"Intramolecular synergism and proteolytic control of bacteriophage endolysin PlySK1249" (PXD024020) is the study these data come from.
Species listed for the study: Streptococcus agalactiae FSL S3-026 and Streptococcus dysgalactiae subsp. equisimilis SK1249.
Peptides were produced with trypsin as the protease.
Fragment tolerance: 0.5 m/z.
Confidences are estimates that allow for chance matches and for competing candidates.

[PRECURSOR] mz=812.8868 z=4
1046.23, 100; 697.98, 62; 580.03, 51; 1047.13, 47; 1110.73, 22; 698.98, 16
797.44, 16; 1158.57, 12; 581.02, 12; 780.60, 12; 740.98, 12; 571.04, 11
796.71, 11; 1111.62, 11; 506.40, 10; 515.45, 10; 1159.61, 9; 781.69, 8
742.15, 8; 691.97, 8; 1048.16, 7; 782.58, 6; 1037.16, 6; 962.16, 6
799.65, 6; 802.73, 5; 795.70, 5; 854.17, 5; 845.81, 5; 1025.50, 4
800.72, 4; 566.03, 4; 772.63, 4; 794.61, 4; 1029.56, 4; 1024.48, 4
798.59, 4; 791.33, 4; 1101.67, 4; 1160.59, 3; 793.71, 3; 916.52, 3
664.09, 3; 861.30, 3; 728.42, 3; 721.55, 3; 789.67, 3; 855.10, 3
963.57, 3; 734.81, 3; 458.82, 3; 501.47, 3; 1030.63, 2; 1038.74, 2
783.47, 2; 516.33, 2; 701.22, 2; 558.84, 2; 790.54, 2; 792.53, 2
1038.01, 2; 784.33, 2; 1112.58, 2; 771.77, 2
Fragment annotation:
y12++	780.60
y17++	1046.23
y17+++	697.98
y18++ +E	1110.73
y18+++	740.98
b6	728.42
b8 +TS	916.52
b9 +I	1029.56
b9++	515.45
b10 +E	1158.57
b10++	580.03
b13++ +PAD	721.55
b9 M+1	1030.63
b10 M+1	1159.61
Best match: FDRPIVTSIEPADTFYPAEDYHQAFYR
Reliability: highly likely
Modifications: none
Calculated mass: 3247.5251 Da
Precursor mass error: -2.1 ppm
Intensity explained: 50%
Bonds covered: 6 of 26
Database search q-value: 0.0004
Source protein: Peptide methionine sulfoxide reductase MsrA (msrA, Q8E434)
Observed mass: 3247.518 Da
Residues the ladder does not order: F1-V6, T7-S8, P11-D13, T14-F15, Y16-R27